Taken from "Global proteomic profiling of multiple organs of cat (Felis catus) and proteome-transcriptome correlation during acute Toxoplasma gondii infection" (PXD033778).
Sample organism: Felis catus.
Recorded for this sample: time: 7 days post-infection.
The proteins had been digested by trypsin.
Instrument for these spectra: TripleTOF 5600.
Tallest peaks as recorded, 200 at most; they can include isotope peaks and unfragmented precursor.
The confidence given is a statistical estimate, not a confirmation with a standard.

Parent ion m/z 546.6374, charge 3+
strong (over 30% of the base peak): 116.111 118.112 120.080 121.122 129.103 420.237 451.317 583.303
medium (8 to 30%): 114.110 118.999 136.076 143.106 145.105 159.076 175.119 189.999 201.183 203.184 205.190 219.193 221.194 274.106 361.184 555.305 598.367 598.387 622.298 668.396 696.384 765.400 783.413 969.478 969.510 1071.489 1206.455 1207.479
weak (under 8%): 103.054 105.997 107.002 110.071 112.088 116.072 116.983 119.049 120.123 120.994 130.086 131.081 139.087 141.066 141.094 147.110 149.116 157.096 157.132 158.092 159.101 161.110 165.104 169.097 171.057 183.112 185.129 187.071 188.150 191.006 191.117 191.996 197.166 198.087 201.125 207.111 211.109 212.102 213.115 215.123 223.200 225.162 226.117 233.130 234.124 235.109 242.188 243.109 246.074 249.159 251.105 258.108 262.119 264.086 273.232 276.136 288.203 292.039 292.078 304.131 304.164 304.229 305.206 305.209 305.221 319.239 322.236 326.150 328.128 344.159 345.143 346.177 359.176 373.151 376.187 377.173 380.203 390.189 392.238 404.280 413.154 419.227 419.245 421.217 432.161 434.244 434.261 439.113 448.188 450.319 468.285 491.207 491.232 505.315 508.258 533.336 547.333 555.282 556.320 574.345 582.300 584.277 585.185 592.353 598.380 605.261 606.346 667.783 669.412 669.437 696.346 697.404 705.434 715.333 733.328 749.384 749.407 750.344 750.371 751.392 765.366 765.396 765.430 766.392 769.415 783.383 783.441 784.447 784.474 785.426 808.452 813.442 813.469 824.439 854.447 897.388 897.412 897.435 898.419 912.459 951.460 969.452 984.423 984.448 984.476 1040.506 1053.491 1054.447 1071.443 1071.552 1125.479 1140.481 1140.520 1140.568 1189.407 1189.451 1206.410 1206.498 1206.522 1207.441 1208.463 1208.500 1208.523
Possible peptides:
1. (+304.21)-DYLSADAFK(+304.21): 99%
PTMs: an iTRAQ 8-plex tag on the N-terminus and an iTRAQ 8-plex tag on K9
Elemental formula: C61[13C]14H116N16[15N]2O22
Theoretical neutral mass: 1636.8922 Da
Precursor error: -1.1 ppm
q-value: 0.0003
Measured neutral mass: 1636.890 Da
Labelled peaks: y1 451.317; y2 598.387; y3 669.412; y4 784.447; b1 420.237; b2 583.303; b3 696.384; b4 783.413; b5 854.447; b6 969.478; b7 1040.506; y5-H2O++ 419.245; b4-H2O 765.400; b6-H2O 951.460; a1 392.238; a2 555.305; a3 668.396; int(SA-CO) 131.081; int(SA-H2O) 141.066; int(SA) 159.076; int(AD) 187.071; int(ADA) 258.108; Y immonium 136.076; tag ion 305.209; reporter 114.110; reporter 116.111; reporter 118.112; reporter 121.122